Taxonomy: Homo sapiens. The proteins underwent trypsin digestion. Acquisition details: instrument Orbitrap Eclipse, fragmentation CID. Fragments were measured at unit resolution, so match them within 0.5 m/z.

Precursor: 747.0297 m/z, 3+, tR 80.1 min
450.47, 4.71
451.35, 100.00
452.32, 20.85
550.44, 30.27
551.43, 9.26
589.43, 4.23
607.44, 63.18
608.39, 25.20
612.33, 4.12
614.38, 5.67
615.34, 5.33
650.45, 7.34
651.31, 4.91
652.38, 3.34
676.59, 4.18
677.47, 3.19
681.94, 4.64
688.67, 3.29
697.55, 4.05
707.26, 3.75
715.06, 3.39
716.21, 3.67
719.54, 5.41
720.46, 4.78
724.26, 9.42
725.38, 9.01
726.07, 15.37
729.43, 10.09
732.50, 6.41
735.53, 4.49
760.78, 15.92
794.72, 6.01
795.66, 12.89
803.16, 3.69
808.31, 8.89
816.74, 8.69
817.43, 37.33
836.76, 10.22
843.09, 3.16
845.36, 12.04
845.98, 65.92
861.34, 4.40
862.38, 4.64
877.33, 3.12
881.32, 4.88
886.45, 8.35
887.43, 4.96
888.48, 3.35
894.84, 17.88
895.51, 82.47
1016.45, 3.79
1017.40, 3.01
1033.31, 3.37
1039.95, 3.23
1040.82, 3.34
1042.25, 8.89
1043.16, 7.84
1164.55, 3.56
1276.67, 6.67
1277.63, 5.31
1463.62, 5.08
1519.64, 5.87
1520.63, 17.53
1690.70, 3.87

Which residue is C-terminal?
K, lysine.

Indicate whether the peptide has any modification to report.
Yep: oxidation on M10 and a TMTpro tag on K18.

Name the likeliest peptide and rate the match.
TGYESGEYEM[Oxidation]LGEGLGVK[TMTpro] [firm, 99%]

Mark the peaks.
451.35,y1
452.32,y1 isotope
550.44,y2
551.43,y2 isotope
589.43,y3-18
607.44,y3
608.39,y3 isotope
612.33,y9^2+
724.26,b7
760.78,b14^2+
808.31,b15-18^2+ or b15-17^2+
816.74,b15^2+
845.36,b16^2+
894.84,b17^2+ or y14^2+
1016.45,b9
1017.40,b9 isotope
1276.67,b11
1277.63,b11 isotope
1519.64,b14

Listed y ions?
y1, y2, y3 and y9.

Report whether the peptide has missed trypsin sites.
Zero missed sites.

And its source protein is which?
Dynactin subunit 2 (DCTN2, Q13561), residues 79 to 96.

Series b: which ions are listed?
b7, b9, b11, b14, b15 and b16.